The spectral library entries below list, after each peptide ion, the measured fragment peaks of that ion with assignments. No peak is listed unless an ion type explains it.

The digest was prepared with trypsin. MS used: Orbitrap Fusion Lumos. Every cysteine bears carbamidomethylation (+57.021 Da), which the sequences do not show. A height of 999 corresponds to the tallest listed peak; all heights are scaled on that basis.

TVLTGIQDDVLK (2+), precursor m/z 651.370
'147.113' '60' [y1]
'173.128' '999' [a2]
'185.165' '50' [int. VL-CO]
'187.144' '81' [int. LT-CO]
'201.123' '644' [b2]
'213.160' '38' [int. VL]
'215.139' '111' [int. LT]
'254.150' '57' [int. LTG-H2O]
'260.197' '71' [y2]
'272.161' '53' [int. LTG]
'314.208' '83' [b3]
'330.130' '37' [int. DDV]
'359.121' '95' [int. QDD]
'359.266' '76' [y3]
'400.220' '47' [int. TGIQ]
'458.188' '62' [int. QDDV]
'474.292' '128' [y4]
'589.319' '154' [y5]
'699.370' '46' [y6-H2O]
'700.354' '132' [y6-NH3]
'717.378' '298' [y6]
'830.459' '124' [y7]
'887.487' '725' [y8]
'970.517' '45' [y9-H2O]
'988.530' '821' [y9]
'1083.605' '93' [y10-H2O]
'1084.589' '40' [y10-NH3]
'1101.613' '675' [y10]
Match probability: 0.99

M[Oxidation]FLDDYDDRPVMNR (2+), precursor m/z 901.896
'175.119' '364' [y1]
'231.112' '187' [b2-CH4SO]
'267.116' '132' [a2]
'599.298' '119' [y5-NH3]
'616.322' '746' [y5]
'772.419' '985' [y6]
'870.425' '92' [y7-NH3]
'985.450' '147' [y8-NH3]
'1148.510' '185' [y9-NH3]
'1165.539' '999' [y9]
'1263.549' '121' [y10-NH3]
'1280.564' '813' [y10]
'1378.565' '245' [y11-NH3]
'1491.653' '106' [y12-NH3]
'1655.746' '289' [y13]
Match probability: 0.99